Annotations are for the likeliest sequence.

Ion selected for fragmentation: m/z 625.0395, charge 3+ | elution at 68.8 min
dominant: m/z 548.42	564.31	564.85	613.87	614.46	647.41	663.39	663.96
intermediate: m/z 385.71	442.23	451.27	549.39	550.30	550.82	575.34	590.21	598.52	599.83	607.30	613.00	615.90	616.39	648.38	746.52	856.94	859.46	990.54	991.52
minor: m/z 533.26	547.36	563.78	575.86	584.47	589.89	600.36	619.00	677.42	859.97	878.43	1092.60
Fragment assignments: 548.42 (y2); 663.39 (b10++); 564.31 (b8++); 613.87 (b9++); 647.41 (y3); 614.46 (y9++); 451.27 (y1); 549.39 (y2 isotope); 990.54 (b7); 648.38 (y3 isotope); 991.52 (b7 isotope); 746.52 (y4); 533.26 (b2)
Possible identities:
#1 (tmtpro)-LDLAASDHVVPK(tmtpro) (99%)
PTMs: a TMTpro tag on the N-terminus and a TMTpro tag on K12 | Theoretical neutral mass: 1872.0966 Da | Mass error: +0.0 ppm | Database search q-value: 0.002 | Protein match: Xaa-Pro dipeptidyl-peptidase C-terminal domain-containing protein (KY5_7108, A0A291QKT7) | Protein's organism: Streptomyces formicae | Neutral mass: 1872.097 Da | Residues whose order the peaks leave open: L1-D2, A4-D7

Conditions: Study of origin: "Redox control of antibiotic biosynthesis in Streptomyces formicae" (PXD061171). The sample analysed here came from Streptomyces formicae. Conditions of this sample: material: whole-cell biomass; medium: SFM agar; time: 5 days growth. Digestion of the proteins employed trypsin. Which instrument and fragmentation? Orbitrap Eclipse and CID. Low-resolution MS/MS; allow 0.5 m/z on fragment masses.